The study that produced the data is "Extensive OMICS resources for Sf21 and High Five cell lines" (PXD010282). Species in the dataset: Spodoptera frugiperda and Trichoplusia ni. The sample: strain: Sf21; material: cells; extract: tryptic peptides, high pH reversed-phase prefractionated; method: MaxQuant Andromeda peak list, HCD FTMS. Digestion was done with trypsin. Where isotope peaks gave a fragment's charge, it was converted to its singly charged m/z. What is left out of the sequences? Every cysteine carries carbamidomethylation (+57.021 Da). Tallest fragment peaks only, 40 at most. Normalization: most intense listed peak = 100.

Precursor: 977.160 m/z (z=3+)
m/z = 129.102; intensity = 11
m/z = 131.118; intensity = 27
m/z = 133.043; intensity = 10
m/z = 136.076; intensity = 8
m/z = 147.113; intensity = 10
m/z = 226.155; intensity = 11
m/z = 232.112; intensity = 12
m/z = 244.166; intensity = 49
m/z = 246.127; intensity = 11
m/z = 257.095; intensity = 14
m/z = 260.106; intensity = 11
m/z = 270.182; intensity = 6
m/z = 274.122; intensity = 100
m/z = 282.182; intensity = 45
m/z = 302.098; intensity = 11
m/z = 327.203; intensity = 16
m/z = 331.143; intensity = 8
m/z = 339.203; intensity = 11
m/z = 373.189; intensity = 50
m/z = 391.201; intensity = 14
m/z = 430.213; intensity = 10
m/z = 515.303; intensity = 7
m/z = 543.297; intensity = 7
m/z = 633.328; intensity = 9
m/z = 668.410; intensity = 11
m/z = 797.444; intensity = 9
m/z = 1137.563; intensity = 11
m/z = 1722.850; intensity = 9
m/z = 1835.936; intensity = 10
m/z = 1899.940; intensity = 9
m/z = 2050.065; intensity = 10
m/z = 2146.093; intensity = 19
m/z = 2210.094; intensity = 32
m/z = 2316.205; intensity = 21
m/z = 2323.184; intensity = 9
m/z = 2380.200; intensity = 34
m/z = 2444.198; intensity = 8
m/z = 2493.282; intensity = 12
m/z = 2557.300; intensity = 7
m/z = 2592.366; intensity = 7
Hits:
#1 LCVLGICTLLEM(+15.99)GPQRPNLDEIM(+15.99)PK	0.90
PTMs: oxidation on M12 and oxidation on M23; Calculated mass: 2928.4581 Da; Backbone bonds with an ion: 9 of 24; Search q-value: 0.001; Observed mass: 2928.458 Da; Residues whose order the peaks leave open: L1-C2, I6-L9, L10-D20, E21-I22
Annotation: 147.113 (y1), 244.166 (y2), 391.201 (y3), 633.328 (y5), 1899.940 (y16), 2444.198 (y21), 2557.300 (y22), 274.122 (b2), 373.189 (b3), 543.297 (b5), 129.102 (y1-18), 226.155 (y2-18), 327.203 (y3-64), 797.444 (y7-64), 1722.850 (y15-64), 1835.936 (y16-64), 2050.065 (y18-64), 2210.094 (y19-64), 2323.184 (y20-64), 2380.200 (y21-64), 2493.282 (y22-64), 2592.366 (y23-64), 246.127 (a2), 515.303 (a5), 232.112 (internal CV-28), 260.106 (internal CV), 270.182 (internal VLG), 331.143 (internal GIC), 430.213 (internal CVLG), 133.043 (imm. C(cam))